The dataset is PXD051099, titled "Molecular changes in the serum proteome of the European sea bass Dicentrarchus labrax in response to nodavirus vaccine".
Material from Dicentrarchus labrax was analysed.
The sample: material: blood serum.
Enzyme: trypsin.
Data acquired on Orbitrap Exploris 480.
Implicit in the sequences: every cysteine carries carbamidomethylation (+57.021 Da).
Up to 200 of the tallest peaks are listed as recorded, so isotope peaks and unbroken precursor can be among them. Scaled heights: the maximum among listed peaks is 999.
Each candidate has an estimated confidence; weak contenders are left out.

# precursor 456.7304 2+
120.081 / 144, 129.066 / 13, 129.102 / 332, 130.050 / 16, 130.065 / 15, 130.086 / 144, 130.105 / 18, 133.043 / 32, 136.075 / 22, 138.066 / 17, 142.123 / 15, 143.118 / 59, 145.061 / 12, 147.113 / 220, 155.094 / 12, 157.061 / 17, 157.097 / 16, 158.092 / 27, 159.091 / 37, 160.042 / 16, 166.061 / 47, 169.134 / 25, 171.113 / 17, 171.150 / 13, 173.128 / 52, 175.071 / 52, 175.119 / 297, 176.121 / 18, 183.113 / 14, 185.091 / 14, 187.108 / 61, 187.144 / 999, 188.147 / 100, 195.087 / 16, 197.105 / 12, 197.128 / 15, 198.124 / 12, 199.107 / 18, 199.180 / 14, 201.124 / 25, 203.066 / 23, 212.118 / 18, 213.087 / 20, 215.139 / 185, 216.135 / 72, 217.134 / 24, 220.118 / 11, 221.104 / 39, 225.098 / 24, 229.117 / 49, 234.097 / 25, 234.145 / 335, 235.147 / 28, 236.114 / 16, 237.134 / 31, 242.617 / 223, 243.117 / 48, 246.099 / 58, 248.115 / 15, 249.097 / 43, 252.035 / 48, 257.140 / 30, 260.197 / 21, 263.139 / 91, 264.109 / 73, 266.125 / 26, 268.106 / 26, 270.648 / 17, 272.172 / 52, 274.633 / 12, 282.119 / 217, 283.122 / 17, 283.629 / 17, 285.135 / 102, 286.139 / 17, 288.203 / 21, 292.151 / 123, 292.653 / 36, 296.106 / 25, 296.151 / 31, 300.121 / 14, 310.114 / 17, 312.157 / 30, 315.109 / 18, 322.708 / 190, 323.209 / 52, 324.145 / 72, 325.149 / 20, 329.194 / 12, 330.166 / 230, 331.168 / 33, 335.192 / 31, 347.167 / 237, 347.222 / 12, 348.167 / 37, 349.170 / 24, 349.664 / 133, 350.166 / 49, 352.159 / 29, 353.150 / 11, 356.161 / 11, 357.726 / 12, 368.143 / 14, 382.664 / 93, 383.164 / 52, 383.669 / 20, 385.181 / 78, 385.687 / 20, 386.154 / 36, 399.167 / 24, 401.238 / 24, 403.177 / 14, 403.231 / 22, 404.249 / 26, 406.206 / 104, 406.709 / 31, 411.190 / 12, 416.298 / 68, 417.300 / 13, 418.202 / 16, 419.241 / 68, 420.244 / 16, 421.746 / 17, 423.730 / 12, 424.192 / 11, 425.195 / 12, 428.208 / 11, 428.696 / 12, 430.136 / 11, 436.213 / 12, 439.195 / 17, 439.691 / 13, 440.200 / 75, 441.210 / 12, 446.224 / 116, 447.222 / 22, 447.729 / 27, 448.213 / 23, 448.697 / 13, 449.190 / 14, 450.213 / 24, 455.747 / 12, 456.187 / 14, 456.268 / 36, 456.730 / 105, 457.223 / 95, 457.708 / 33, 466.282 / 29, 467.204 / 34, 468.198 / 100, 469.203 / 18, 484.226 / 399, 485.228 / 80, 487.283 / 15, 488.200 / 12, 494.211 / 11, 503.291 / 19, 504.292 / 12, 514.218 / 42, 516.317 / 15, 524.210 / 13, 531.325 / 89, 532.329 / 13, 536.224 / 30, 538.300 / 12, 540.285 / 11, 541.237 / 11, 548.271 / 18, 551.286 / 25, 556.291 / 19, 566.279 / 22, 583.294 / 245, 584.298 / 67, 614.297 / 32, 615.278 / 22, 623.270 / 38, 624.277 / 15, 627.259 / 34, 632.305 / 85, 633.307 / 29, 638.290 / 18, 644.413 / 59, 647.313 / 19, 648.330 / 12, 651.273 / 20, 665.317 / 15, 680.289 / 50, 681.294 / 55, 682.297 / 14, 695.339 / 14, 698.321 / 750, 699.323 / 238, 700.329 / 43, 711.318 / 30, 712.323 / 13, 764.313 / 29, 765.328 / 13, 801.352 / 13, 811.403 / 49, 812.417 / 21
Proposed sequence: TLDVHGDR (confidence 99%)
Modified residues: none
Molecular formula: C37H61N13O14
Mass error: +0.2 ppm
Precursor neutral mass: 911.446 Da
Termini: one end was not made by the enzyme
Residues the ladder does not order: none
Peak labels:
y1-NH3: 158.092
y1: 175.119
y1 isotope: 176.121
a2: 187.144
a2 isotope: 188.147
HG internal: 195.087
b2-H2O: 197.128
LD-CO internal: 201.124
b2: 215.139
LD internal: 229.117
VH internal: 237.134
y4^2: 242.617
y4^2 isotope: 243.117
y5^2: 292.151
y5^2 isotope: 292.653
HGD internal: 310.114
b6^2: 312.157
b3: 330.166
b3 isotope: 331.168
y3: 347.167
y3 isotope: 348.167
y6^2: 349.664
y6^2 isotope: 350.166
DVH internal: 352.159
y7^2: 406.206
y7^2 isotope: 406.709
parent-H2O^2: 447.729
parent-NH3^2: 448.213
parent^2: 456.730
y4-NH3: 467.204
y4: 484.226
y4 isotope: 485.228
y5: 583.294
y5 isotope: 584.298
y6-NH3: 681.294
y6-NH3 isotope: 682.297
y6: 698.321
y6 isotope: 699.323
y6 2nd isotope: 700.329
y7: 811.403